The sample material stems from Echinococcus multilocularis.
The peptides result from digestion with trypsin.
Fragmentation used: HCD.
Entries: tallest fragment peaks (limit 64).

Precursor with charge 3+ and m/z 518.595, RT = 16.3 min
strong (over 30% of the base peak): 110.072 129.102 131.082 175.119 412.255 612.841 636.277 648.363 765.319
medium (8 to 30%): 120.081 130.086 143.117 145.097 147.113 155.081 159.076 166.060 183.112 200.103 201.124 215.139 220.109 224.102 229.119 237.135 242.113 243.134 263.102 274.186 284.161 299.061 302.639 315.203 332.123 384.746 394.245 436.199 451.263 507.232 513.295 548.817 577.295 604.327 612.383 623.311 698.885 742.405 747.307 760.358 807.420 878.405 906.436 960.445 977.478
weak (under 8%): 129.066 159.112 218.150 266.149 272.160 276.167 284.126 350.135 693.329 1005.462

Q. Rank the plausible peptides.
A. KFDSVAGNADHPPAK, secure, 99%

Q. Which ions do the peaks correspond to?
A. [(110.072, "immonium H"), (120.081, "immonium F"), (129.102, "y1-18"), (130.086, "y1-17"), (147.113, "y1"), (201.124, "y2-17"), (218.150, "y2"), (266.149, "internal PPA"), (276.167, "b2"), (315.203, "y3"), (332.123, "internal FDS-18"), (350.135, "internal FDS"), (394.245, "y4-18"), (412.255, "y4"), (577.295, "b5"), (906.436, "y9"), (960.445, "y10-17"), (977.478, "y10"), (1005.462, "b10")]

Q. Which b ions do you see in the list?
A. b2, b5 and b10.

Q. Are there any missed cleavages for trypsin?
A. The number of missed sites is 1: after K1.

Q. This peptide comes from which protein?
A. Nucleolar protein 58 (EmuJ_000897200, A0A068YGH8), residues 415 to 429.

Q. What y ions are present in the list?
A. y1, y2, y3, y4, y9 and y10.